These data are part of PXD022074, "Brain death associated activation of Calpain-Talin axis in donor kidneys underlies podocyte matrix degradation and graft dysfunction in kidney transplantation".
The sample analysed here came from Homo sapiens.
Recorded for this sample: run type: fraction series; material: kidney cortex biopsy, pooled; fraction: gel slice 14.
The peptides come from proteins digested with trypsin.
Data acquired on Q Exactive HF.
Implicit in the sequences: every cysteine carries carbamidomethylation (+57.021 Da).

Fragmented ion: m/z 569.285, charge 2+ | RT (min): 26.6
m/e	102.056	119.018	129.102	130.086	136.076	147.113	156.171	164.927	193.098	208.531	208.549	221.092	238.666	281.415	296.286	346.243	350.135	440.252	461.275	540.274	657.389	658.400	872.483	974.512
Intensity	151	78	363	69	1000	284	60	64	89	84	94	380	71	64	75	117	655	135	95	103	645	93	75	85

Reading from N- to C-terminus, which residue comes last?
Lysine, K.

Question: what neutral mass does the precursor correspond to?
1136.555 Da, found by subtracting 1.00728 from the m/z and multiplying the difference by 2.

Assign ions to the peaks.
y1+ +K at 147.113, y3+ +KA at 346.243, y4+ +D at 461.275, y6+ +PV at 657.389, y9+ +GEM at 974.512, b2+ +YG at 221.092, b3+ +E at 350.135, y1-H2O+ at 129.102, y1-NH3+ at 130.086, a2+ at 193.098, internal PVDK at 440.252, imm(E) at 102.056, imm(Y) at 136.076

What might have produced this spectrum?
YGEMPVDKAK (high)